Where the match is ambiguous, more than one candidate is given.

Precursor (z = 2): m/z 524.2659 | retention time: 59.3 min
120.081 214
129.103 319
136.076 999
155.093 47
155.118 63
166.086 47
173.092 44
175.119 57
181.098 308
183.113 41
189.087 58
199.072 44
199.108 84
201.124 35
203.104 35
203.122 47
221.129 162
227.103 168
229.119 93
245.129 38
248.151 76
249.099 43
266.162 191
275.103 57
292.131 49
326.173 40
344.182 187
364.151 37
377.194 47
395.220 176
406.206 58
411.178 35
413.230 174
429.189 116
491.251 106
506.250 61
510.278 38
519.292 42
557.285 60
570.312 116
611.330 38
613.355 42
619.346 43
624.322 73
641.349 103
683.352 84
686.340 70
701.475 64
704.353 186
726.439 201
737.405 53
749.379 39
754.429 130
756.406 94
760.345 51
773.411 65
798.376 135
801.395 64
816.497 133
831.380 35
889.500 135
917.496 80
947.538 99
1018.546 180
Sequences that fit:
* YQHKFPEV, 0.99
Error: -1.2 ppm; Cleavages seen: 4 of 7
Fragment annotation:
- y3, 344.182
- y4, 491.251
- y5, 619.346
- y6, 756.406
- b2, 292.131
- b3, 429.189
- b4, 557.285
- b5, 704.353
- y2-H2O, 229.119
- y3-H2O, 326.173
- b2-NH3, 275.103
- b3-H2O, 411.178
- b5-H2O, 686.340
- HKF internal, 413.230
- immonium F, 120.081
- immonium Y, 136.076

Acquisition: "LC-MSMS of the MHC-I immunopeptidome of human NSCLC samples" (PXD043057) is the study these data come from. Species: Homo sapiens. Recorded for this sample: material: lung tumor tissue; clinical group: non-small cell lung carcinoma; extract: MHC class I immunoprecipitation (W6/32), eluted peptides. The experiment did not involve protease digestion of the sample. Source instrument: orbitrap.